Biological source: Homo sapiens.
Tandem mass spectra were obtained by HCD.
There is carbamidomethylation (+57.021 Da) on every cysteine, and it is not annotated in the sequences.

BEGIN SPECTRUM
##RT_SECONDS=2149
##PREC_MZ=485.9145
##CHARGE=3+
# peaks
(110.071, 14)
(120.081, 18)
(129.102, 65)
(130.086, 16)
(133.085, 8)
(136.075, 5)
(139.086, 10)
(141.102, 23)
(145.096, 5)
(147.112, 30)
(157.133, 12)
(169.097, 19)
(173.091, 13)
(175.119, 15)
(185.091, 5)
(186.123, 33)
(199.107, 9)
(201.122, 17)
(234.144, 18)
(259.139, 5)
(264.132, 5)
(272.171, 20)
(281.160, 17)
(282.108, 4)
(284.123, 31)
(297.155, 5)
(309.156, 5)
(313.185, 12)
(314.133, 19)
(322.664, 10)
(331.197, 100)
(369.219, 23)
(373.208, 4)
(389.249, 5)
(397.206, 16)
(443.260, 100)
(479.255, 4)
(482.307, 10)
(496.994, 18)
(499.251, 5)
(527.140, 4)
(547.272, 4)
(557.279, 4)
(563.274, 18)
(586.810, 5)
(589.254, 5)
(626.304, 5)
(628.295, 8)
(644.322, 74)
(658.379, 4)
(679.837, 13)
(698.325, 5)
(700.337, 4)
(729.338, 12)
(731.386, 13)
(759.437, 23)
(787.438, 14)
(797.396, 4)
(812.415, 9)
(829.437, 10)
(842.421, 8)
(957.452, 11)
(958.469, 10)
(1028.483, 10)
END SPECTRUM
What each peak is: {"y1-18": 129.10, "y1-17": 130.09, "a2": 141.10, "y1": 147.11, "b2": 169.10, "internal PS": 185.09, "internal GK": 186.12, "internal PT": 199.11, "y2": 234.14, "b3": 284.12, "y3-18": 313.19, "internal PTD": 314.13, "y6(2+)": 322.66, "y3": 331.20, "b4": 397.21, "y5": 547.27, "b11(2+)": 563.27, "y11(2+)": 586.81, "y6": 644.32, "y13(2+)": 679.84, "b8": 812.42, "y8": 829.44}
Possible identities:
* PADLTEGKPTDPSK (very strong, 99%)
Mods: none; Calculated mass: 1454.7253 Da; Mass error: -2.5 ppm; Bond coverage: 10 of 13; Species: Homo sapiens; Measured neutral mass: 1454.722 Da